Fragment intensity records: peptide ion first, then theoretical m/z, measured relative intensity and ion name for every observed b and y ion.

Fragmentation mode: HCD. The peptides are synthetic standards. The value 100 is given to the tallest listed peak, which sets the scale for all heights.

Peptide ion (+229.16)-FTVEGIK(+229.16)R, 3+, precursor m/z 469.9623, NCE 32
175.119 100 y(1)
351.745 97 y(4)++
377.239 13 b(1)
478.286 45 b(2)
516.324 33 y(7)++
577.355 41 b(3)
617.384 81 b(7)++
706.397 56 b(4)
763.419 41 b(5)
876.503 12 b(6)

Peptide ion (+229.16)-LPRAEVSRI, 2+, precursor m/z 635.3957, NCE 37
288.203 4 y(2)
343.254 48 b(1)
375.235 3 y(3)
398.748 6 b(5)++
464.272 23 y(8)++
474.303 22 y(4)
491.798 7 b(7)++
569.848 100 b(8)++
596.408 7 b(3)
603.346 5 y(5)
667.445 3 b(4)
674.383 11 y(6)
796.488 21 b(5)
895.556 4 b(6)
927.537 14 y(8)
982.588 12 b(7)

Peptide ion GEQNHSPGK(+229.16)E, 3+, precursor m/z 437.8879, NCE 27
148.060 16 y(1)
187.071 58 b(2)
330.200 35 y(4)++
442.245 30 y(6)++
499.267 43 y(7)++
505.318 28 y(2)
562.340 43 y(3)
563.296 38 y(8)++
582.802 16 b(9)++
659.393 100 y(4)
746.425 29 y(5)

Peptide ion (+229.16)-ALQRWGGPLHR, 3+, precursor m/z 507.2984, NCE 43
175.119 100 y(1)
261.661 3 y(4)++
301.207 33 b(1)
312.178 6 y(2)
349.729 4 b(4)++
414.291 20 b(2)
425.262 4 y(3)
471.280 3 b(6)++
499.790 16 b(7)++
522.315 4 y(4)
542.350 12 b(3)
548.317 17 b(8)++
579.336 7 y(5)
604.859 8 b(9)++
636.358 21 y(6)
673.388 8 b(10)++
822.437 12 y(7)

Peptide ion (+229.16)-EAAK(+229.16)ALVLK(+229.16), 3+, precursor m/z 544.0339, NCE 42
359.213 42 b(1)
376.276 100 y(1)
429.776 22 b(4)++
430.250 21 b(2)
465.295 52 b(5)++
489.360 54 y(2)
501.287 20 b(3)
521.837 74 b(6)++
565.407 6 y(6)++
571.371 56 b(7)++
588.428 41 y(3)
600.926 11 y(7)++
627.913 16 b(8)++
636.444 28 y(8)++
701.512 21 y(4)
858.545 8 b(4)
929.582 6 b(5)
1042.666 7 b(6)
1141.734 3 b(7)

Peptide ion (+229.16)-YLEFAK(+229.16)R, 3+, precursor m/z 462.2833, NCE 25
175.119 21 y(1)
266.692 1 y(2)++
302.211 2 y(3)++
375.745 100 y(4)++
393.234 4 b(1)
496.808 2 y(6)++
506.318 5 b(2)
605.865 20 b(6)++
635.360 28 b(3)
782.429 4 b(4)

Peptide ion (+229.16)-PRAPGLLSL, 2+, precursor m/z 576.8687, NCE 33
132.102 14 y(1)
219.134 61 y(2)
326.211 26 b(4)++
332.218 5 y(3)
354.721 3 b(5)++
411.263 34 b(6)++
467.805 100 b(7)++
483.324 7 b(2)
502.324 11 y(5)
511.321 99 b(8)++
554.361 10 b(3)
599.376 9 y(6)
708.435 4 b(5)
821.519 40 b(6)
934.604 32 b(7)
1021.636 6 b(8)

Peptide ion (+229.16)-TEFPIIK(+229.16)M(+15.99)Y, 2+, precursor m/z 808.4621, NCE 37
331.218 28 b(1)
460.260 100 b(2)
607.329 85 b(3)
644.407 44 b(7)++
686.374 9 y(3)
704.382 20 b(4)
717.925 4 b(8)++
817.466 57 b(5)
912.543 3 y(5)
930.550 44 b(6)
1009.595 11 y(6)
1156.664 3 y(7)